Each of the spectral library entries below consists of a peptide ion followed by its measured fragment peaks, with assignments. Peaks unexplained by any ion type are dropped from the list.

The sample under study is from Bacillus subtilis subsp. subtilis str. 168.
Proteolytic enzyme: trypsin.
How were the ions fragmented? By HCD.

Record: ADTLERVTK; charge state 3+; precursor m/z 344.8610
102.055|28 E immonium
129.102|81 y1-H2O
130.086|43 y1-NH3
147.113|26 y1
159.076|41 a2
187.071|27 b2
500.279|19 int(TLER)
503.330|19 y4
614.363|23 y5-H2O
632.370|100 y5
745.456|60 y6
Certainty: 0.99